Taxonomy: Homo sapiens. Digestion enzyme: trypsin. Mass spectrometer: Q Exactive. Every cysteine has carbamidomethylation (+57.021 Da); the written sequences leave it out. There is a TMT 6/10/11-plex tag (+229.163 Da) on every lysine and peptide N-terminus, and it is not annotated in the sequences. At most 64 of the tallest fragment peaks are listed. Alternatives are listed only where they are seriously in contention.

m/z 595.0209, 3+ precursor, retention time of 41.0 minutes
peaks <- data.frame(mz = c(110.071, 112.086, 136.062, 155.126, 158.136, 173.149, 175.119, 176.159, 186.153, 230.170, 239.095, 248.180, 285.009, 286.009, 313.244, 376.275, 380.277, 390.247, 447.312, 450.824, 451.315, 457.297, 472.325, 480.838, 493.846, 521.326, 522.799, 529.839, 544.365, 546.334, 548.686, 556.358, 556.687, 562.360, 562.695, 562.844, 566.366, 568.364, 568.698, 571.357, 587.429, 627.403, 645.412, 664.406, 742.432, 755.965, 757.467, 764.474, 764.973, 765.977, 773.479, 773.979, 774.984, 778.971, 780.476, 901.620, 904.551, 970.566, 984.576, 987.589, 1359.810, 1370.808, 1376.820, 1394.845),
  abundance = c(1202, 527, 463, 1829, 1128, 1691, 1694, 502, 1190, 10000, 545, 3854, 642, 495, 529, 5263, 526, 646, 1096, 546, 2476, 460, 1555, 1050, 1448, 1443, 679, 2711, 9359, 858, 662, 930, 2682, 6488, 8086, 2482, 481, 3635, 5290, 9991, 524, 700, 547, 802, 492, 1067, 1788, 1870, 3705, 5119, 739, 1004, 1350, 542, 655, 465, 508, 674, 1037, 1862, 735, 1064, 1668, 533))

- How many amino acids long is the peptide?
  Number of residues: 9.

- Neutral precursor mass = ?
  Applying (m/z − 1.00728) × 3 yields 1782.041 Da.

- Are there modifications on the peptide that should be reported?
  Modified: yes (phosphorylation on T6).

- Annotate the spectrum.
  112.086: imm(R-NH3); 230.170: whole tag; 376.275: y1; 447.312: y2; 472.325: b4++; 521.326: b5-NH3++; 529.839: b5++; 544.365: y3; 562.360: prec-H3PO4+++; 562.695: prec-H3PO4+++ isotope; 571.357: b6-H3PO4++; 587.429: b1; 627.403: y4-H3PO4; 742.432: y5-H3PO4

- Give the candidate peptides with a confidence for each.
    KSIRDT[Phospho]PAK (near certain)

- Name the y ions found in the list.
  y1, y2 and y3.

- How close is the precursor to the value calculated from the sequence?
  The computed m/z is 595.0197; the error is therefore +2.0 ppm.

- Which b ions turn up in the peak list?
  b1, b4 and b5.